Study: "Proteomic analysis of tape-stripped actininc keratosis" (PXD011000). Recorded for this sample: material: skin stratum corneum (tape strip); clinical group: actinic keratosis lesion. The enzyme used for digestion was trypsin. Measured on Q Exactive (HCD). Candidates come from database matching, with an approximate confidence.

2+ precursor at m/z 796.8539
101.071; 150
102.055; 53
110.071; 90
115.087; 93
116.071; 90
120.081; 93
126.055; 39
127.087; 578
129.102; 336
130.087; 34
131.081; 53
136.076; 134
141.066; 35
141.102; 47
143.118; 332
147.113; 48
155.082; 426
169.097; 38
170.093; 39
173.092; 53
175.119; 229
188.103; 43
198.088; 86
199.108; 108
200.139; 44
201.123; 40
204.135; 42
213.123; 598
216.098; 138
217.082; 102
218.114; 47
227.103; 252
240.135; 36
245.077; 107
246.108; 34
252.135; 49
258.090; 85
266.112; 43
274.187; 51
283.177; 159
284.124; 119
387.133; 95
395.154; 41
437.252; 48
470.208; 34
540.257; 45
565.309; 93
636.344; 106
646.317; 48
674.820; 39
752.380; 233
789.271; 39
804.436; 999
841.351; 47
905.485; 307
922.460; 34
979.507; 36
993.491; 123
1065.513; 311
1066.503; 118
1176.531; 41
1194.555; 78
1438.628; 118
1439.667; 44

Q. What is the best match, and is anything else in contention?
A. DEGPEC(+57.02)TPAAQYVR
ID confidence: very strong, 99%
Runners-up: none close

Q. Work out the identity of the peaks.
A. Imm-Q (101.071); Imm-E (102.055); Imm-Y (136.076); y1 (175.119); a2 (217.082); internal-PAA (240.135); b2 (245.077); internal-EGP-H2O (266.112); y2 (274.187); internal-EGP (284.124); internal-PEC(+57.02) (387.133); y3 (437.252); y4 (565.309); y5 (636.344); y12^2+ (674.820); b7 (789.271); y7 (804.436); y8 (905.485); y9 (1065.513); y10 (1194.555)

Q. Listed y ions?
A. y1, y2, y3, y4, y5, y7, y8, y9, y10 and y12.